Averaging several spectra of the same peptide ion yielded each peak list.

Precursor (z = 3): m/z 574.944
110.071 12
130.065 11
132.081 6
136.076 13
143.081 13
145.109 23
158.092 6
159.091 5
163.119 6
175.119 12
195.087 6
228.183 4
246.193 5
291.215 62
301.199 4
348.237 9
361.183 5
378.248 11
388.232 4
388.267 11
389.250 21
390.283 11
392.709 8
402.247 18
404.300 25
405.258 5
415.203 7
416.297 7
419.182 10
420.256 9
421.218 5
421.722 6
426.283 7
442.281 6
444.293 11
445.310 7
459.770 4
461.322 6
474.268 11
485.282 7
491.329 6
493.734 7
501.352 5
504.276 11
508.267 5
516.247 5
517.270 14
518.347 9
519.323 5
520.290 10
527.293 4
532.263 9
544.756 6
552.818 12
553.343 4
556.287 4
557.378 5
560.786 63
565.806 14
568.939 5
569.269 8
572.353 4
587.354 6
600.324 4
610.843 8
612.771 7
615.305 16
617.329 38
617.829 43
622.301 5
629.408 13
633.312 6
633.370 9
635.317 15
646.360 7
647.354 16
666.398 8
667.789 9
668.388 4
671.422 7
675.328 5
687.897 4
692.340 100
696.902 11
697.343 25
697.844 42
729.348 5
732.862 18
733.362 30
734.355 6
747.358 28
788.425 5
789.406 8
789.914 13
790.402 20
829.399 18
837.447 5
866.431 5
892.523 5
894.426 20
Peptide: (itraq4)-NC(cam)LTNFHGMDLTR
Confidence: very high
Formula: C69[13C]3H115N22[15N]O22S2
Calculated monoisotopic mass: 1721.8099 Da
Matched intensity: 29%
Cleavages seen: 10 of 12
Explained peaks: 110.071 = immonium H | 145.109 = cleaved tag | 158.092 = y1-17 | 175.119 = y1 | 389.250 = y3 | 415.203 = y7^2 | 419.182 = b2 | 504.276 = y4 | 516.247 = b7^2 | 532.263 = b3 | 544.756 = b8^2 | 568.939 = p-18^3 | 569.269 = p-17^3 | 615.305 = b4-18 | 633.312 = b4 | 635.317 = y5 | 667.789 = b10^2 | 692.340 = y6 | 729.348 = b5-18 | 747.358 = b5 | 829.399 = y7 | 866.431 = a6 | 894.426 = b6

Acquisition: This sample is of Plasmodium falciparum origin. Fragmented using HCD.